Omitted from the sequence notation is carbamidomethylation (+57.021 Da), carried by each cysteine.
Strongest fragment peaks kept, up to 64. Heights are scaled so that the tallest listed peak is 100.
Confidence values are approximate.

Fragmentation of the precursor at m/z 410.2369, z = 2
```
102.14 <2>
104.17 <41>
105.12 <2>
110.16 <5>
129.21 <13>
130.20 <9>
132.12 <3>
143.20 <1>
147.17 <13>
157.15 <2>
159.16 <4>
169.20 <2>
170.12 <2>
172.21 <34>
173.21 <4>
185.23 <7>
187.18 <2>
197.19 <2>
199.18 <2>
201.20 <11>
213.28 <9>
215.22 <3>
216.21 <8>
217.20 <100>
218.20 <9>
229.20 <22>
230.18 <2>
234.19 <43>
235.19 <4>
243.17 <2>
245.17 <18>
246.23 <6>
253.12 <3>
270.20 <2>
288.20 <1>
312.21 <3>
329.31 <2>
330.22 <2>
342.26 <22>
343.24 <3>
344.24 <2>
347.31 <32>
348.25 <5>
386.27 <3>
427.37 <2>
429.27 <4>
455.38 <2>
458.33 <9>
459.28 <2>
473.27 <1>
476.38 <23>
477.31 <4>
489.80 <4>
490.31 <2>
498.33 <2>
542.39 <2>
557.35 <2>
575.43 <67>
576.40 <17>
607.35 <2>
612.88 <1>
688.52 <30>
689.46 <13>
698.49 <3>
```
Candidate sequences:
1. MLVEISK, 99%
Chemical formula: C36H66N8O11S
Calculated mass: 818.4572 Da
Bonds covered: 6 of 6
Order not shown by the fragments: none
Marked peaks: 129.21 y1-H2O+; 147.17 y1+; 216.21 y2-H2O+; 217.20 a2+; 234.19 y2+; 245.17 b2+; 329.31 y3-H2O+; 347.31 y3+; 455.38 b4-H2O+; 458.33 y4-H2O+; 473.27 b4+; 476.38 y4+; 477.31 y4+ 13C; 557.35 y5-H2O+; 575.43 y5+; 576.40 y5+ 13C; 688.52 y6+; 689.46 y6+ 13C

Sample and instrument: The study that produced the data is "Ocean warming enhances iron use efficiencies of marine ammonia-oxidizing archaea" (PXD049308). The sample was obtained from Nitrosopumilus maritimus SCM1. Conditions of this sample: strain: SCM1; material: whole cells; medium: trace metal clean medium with 1 mM ammonia. For digestion, trypsin was used. Analysis was carried out on Orbitrap Fusion. Fragment masses are of low resolution, good to about 0.5 m/z.